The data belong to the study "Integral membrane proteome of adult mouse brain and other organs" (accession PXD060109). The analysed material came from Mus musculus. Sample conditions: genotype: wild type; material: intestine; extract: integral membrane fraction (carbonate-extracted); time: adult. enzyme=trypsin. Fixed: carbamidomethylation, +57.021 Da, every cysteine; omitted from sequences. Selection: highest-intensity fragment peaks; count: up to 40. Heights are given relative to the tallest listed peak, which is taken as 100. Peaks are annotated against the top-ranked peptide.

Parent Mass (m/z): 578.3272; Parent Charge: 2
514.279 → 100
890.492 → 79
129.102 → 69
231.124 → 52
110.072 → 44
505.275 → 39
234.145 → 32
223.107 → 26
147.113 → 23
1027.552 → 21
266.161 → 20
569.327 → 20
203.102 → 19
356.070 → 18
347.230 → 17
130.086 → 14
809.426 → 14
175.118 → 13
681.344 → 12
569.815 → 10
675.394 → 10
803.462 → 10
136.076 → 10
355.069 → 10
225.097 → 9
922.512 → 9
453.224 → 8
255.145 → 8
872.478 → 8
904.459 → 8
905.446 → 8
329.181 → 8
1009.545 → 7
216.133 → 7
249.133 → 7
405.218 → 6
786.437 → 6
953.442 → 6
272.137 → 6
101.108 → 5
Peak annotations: 147.11 is y1; 234.15 is y2; 347.23 is y3; 803.46 is y7; 890.49 is y8; 1027.55 is y9; 514.28 is y9^2+; 266.16 is b2; 809.43 is b7; 405.22 is b7^2+; 922.51 is b8; 1009.55 is b9; 505.28 is b9^2+; 129.10 is y1-H2O; 130.09 is y1-NH3; 216.13 is y2-H2O; 786.44 is y7-NH3; 872.48 is y8-H2O; 249.13 is b2-NH3; 101.11 is a1; 569.33 is parent-H2O^2+; 569.82 is parent-NH3^2+; 225.10 is internal HS; 329.18 is internal QSL; 110.07 is imm. H
Best hit: KHSQSLQLSK
Confidence: 0.99
Could also be: nothing close
Formula: C49H86N16O16; Calculated monoisotopic mass: 1154.6408 Da; Precursor error: -0.8 ppm; Bond coverage: 6 of 9; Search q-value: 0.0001; Residues whose order the peaks leave open: Q4-Q7